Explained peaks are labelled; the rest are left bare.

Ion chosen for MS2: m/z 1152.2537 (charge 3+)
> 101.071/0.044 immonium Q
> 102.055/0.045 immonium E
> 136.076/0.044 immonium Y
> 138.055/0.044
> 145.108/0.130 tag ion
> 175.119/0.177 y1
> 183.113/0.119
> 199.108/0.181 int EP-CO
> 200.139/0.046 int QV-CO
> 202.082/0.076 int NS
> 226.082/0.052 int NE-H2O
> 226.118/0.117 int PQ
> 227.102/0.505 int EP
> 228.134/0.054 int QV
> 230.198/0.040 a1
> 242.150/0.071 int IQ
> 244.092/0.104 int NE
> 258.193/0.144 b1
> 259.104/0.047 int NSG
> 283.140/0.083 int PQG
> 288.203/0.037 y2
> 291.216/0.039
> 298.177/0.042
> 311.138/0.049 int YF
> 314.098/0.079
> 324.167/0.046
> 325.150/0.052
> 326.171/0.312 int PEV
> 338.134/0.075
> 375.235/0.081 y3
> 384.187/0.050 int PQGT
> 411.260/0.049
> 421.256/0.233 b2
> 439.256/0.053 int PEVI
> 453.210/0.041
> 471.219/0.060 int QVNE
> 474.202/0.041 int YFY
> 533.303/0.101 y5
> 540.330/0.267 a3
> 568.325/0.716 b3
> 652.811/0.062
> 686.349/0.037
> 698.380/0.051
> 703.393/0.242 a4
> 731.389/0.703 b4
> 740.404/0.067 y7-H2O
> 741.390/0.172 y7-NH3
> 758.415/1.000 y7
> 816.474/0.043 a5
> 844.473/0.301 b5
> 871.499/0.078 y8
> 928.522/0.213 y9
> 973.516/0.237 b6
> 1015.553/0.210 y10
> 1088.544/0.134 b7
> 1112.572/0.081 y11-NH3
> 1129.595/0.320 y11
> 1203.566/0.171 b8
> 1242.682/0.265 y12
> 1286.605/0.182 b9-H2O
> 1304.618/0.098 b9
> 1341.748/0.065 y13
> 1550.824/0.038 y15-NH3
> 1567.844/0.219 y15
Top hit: (+144.10)-IYFYLEDDTIQVNEPEVINSGLPQGTSIR
Estimated probability: 99%
Other candidates: n/a
Molecular formula: C152[13C]3H240N37[15N]O51 | Calculated mass: 3453.7426 Da | Matched intensity: 92% | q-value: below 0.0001 | Protein match: EF-hand domain-containing family member C2 (Efhc2, Q9D485) | Position in protein: 104-132 | Organism: Mus musculus

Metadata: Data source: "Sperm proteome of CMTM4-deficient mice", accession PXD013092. organism=Mus musculus. The sample: material: sperm; itraq mix: Cmtm4 knockout and wild type. Proteins were proteolysed with trypsin. Analysis was carried out on Q Exactive.